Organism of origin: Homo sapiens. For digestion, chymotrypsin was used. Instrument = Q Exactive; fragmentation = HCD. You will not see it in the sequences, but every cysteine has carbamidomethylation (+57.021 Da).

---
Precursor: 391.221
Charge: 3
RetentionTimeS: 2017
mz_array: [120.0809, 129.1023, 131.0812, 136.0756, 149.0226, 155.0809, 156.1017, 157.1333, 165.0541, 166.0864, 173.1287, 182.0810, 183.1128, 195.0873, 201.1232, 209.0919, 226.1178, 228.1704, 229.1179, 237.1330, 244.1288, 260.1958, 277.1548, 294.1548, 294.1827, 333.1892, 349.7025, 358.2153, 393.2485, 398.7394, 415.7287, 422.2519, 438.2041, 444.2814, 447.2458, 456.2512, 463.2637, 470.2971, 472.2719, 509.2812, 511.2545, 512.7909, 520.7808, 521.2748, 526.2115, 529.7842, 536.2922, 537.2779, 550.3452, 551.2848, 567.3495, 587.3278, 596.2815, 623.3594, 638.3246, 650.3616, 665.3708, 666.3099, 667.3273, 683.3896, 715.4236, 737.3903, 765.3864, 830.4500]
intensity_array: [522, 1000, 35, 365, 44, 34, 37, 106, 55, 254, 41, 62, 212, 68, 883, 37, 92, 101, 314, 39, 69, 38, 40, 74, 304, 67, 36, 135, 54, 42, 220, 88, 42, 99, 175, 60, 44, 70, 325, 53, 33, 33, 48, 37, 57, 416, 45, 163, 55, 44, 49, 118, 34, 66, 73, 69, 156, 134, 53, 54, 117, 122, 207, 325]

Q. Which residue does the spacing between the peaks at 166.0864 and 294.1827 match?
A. Difference 128.0963, in line with lysine (K) (residue mass 128.0950).

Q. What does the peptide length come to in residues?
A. Residues: 10.

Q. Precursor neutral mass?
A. That works out to 1170.641 Da: (m/z − 1.00728) × 3.

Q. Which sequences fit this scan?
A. LDIDKGHVKF
Conf.: 99%

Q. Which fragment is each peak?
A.
m/z 120.0809: immonium F
m/z 166.0864: y1
m/z 195.0873: int GH
m/z 201.1232: a2
m/z 228.1704: int VK
m/z 229.1179: b2
m/z 237.1330: int HV
m/z 244.1288: int DK
m/z 277.1548: y2-17
m/z 294.1548: int GHV
m/z 294.1827: y2
m/z 349.7025: y6-17^2
m/z 358.2153: y6^2
m/z 393.2485: y3
m/z 415.7287: y7^2
m/z 422.2519: int KGHV
m/z 463.2637: y8-18^2
m/z 472.2719: y8^2
m/z 520.7808: y9-18^2
m/z 521.2748: y9-17^2
m/z 529.7842: y9^2
m/z 587.3278: y5
m/z 715.4236: y6
m/z 830.4500: y7

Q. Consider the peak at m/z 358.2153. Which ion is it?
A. The annotation at m/z 358.2153 is y6^2, which stands for the last 6 residues (KGHVKF), charge 2+.